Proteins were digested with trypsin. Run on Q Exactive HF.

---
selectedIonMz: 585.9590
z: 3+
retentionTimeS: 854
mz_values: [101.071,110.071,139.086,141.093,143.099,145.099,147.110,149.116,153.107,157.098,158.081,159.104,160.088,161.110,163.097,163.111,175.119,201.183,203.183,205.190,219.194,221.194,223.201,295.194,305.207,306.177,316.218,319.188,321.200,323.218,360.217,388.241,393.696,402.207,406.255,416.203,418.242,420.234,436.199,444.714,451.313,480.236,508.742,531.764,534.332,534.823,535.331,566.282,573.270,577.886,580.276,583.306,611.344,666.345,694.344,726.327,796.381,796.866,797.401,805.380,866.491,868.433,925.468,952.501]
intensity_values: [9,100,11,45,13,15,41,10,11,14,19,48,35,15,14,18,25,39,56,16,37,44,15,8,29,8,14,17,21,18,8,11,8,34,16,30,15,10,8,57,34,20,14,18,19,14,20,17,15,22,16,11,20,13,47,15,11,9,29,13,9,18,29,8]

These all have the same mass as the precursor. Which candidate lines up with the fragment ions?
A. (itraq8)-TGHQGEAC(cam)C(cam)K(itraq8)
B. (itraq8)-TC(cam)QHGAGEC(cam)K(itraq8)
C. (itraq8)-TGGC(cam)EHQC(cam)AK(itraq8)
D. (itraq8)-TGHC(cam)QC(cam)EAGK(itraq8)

Pick B, (itraq8)-TC(cam)QHGAGEC(cam)K(itraq8). Number of matched b and y ions: 5 for A, 15 for B, 2 for C and 4 for D.

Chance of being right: 99%
Peaks accounted for: 101.071 Imm-Q, 110.071 Imm-H, 305.207 whole tag, 306.177 y2++, 406.255 b1, 416.203 b4++, 436.199 b5-NH3++, 444.714 b5++, 451.313 y1, 480.236 b6++, 508.742 b7++, 531.764 y7++, 566.282 b2, 573.270 b8++, 580.276 p-NH3+++, 611.344 y2, 666.345 a3, 694.344 b3, 797.401 y4, 868.433 y5, 925.468 y6